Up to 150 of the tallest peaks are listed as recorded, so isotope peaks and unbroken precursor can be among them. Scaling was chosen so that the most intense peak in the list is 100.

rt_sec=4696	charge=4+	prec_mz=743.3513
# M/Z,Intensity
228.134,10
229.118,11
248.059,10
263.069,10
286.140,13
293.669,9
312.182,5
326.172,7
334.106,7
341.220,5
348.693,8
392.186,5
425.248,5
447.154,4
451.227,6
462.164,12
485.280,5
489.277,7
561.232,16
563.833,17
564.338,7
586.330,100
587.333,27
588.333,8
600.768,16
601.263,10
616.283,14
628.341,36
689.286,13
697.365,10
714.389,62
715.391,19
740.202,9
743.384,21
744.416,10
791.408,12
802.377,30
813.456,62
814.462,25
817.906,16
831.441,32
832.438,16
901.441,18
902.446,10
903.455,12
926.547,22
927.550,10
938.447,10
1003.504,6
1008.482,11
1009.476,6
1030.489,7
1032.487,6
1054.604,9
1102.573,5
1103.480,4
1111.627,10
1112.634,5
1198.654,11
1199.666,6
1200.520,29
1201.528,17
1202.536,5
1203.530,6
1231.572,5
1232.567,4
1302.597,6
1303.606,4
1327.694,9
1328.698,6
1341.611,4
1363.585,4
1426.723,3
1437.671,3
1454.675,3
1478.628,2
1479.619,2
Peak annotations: 312.182 y2 +HR; 1103.480 y9; 1200.520 y10 +P; 600.768 y10(2+); 1363.585 y11 +Y; 1478.628 y12 +D; 286.140 b3 +GLD; 1003.504 b9; 1102.573 b10 +V; 1198.654 b11-NH3; 1199.666 b11-NH3 isotope; 1201.528 y10 isotope; 1202.536 y10 2nd isotope; 1203.530 y10 3rd isotope
Putative IDs:
* GLDVEDVKFVINYDYPN[Ammonia-loss]SSEDYIHR (0.35)

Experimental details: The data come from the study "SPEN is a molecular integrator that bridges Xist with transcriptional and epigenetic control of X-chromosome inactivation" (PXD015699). Sample source (organism): Mus musculus. Proteins were cut into peptides with trypsin. MS/MS on Q Exactive HF-X, fragmentation by HCD.